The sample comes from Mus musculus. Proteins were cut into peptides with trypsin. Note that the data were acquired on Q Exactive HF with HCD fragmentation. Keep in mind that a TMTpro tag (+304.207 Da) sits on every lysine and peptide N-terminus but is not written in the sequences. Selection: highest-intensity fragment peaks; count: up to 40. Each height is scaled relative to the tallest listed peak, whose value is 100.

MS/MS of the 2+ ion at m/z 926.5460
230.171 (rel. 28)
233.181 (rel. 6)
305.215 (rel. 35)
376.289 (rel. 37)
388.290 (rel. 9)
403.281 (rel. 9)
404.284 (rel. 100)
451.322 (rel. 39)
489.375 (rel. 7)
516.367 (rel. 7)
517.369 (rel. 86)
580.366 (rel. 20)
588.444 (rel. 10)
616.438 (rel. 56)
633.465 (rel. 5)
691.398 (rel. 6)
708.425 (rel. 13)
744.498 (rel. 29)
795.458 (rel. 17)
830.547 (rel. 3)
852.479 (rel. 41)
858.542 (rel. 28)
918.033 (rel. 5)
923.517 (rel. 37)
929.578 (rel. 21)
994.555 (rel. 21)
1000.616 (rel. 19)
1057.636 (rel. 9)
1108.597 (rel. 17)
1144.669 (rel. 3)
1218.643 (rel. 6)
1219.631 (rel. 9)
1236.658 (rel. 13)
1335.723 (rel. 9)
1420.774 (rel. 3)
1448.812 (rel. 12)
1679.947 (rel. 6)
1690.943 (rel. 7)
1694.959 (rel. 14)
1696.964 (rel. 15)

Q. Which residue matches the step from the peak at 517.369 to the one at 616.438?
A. Observed difference: 99.069. Matching residue: valine (V). Residue mass: 99.068.

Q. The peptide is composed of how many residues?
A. It has 12 residues.

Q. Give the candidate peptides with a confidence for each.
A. {"VLVQNAAGSQEK": 0.99}

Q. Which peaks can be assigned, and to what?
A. 451.322 y1, 580.366 y2, 708.425 y3, 795.458 y4, 852.479 y5, 923.517 y6, 994.555 y7, 1108.597 y8, 1236.658 y9, 1335.723 y10, 1448.812 y11, 404.284 b1, 517.369 b2, 616.438 b3, 744.498 b4, 858.542 b5, 929.578 b6, 1000.616 b7, 1057.636 b8, 1144.669 b9, 691.398 y3-NH3, 1218.643 y9-H2O, 1219.631 y9-NH3, 376.289 a1, 489.375 a2, 588.444 a3, 830.547 a5, 918.033 p-NH3++, 305.215 whole tag

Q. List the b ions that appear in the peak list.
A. b1, b2, b3, b4, b5, b6, b7, b8 and b9.